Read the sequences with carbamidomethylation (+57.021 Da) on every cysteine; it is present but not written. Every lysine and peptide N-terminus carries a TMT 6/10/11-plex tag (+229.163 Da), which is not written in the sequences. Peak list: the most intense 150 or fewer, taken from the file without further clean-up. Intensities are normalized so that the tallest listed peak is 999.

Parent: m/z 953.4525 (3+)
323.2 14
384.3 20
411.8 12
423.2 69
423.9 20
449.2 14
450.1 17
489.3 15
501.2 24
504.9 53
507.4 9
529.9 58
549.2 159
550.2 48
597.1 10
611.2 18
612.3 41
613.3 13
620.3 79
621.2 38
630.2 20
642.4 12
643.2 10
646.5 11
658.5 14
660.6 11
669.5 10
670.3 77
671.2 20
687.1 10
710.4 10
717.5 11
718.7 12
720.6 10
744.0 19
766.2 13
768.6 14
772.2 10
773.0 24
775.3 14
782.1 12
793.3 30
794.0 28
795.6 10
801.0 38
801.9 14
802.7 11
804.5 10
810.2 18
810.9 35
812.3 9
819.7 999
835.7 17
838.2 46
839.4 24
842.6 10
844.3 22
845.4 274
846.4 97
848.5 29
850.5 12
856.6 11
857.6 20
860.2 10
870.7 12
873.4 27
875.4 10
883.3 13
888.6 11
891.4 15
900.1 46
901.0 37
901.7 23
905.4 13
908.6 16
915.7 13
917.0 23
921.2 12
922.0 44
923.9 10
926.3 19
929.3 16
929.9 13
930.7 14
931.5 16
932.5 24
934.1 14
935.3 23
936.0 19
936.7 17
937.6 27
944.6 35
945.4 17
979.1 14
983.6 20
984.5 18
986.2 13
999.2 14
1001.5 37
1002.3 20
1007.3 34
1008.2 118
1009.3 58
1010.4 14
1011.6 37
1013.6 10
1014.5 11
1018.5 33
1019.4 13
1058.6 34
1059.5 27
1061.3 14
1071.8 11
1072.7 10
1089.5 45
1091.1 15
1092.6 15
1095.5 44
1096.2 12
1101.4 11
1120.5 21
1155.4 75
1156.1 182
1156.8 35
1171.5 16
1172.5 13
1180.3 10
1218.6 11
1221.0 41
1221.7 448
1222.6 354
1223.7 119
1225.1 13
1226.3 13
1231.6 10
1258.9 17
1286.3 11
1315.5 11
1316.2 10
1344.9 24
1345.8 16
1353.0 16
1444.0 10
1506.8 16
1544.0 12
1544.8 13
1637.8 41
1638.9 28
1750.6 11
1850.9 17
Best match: GYGYPAYGYPPQGSYYPQAPYGGR
ID confidence: 0.99
Alternative assignments: none
Cleavages seen: 11 of 23; Taxon: Paratrimastix pyriformis
Fragment assignments: 549.2 is y5, 620.3 is y6, 845.4 is y8, 423.2 is y8^2, 504.9 is y9^2, 1637.8 is y15, 819.7 is y15^2, 670.3 is b4, 838.2 is b6, 1001.5 is b7, 1058.6 is b8, 1221.7 is b9, 801.0 is b13^2, 844.3 is b14^2, 1155.4 is b19^2, 917.0 is b15-H2O^2, 550.2 is y5 13C, 621.2 is y6 13C, 671.2 is b4 13C, 839.4 is b6 13C, 846.4 is y8 13C, 1002.3 is b7 13C, 1059.5 is b8 13C, 1222.6 is b9 13C, 1638.9 is y15 13C

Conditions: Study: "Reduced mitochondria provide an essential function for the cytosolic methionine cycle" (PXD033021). Organism of origin: Paratrimastix pyriformis. Sample details: material: cells; tmt channels: differential centrifugation subcellular fractions (LOPIT). The digest was prepared with trypsin. Mass spectrometer Orbitrap Fusion, fragmentation CID. Fragment m/z values are accurate only to about 0.5.